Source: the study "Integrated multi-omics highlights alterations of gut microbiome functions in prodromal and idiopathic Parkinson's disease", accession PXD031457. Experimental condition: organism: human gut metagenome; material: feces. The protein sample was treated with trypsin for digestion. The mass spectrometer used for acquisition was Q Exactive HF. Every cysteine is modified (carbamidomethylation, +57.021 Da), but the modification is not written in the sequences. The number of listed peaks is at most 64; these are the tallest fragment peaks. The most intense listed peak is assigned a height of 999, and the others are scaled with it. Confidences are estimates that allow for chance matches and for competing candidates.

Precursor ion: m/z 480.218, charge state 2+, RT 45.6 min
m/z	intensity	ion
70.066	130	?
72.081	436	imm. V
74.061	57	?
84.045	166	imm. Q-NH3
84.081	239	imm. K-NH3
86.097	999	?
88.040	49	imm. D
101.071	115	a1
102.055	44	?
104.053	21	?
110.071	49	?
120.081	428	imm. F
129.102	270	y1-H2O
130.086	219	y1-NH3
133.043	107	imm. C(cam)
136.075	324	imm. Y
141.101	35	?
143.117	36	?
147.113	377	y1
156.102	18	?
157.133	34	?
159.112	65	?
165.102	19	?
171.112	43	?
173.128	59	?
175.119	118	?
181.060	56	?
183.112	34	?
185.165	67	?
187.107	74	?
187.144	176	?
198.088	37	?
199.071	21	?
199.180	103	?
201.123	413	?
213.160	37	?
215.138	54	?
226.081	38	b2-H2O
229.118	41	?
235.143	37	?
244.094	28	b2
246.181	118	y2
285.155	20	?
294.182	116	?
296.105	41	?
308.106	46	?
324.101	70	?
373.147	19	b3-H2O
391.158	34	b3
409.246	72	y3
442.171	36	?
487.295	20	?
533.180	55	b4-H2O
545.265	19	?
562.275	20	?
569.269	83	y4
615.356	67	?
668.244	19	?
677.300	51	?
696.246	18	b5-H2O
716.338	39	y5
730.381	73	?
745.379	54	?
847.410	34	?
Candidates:
  QDFCYVK, 99%
Molecular formula: C43H62N10O13S | Calculated mass: 958.4219 Da | Share of listed intensity explained: 48% | Bonds covered: 5 of 6 | Neutral mass: 958.421 Da | Stretches of unproven order: Q1-D2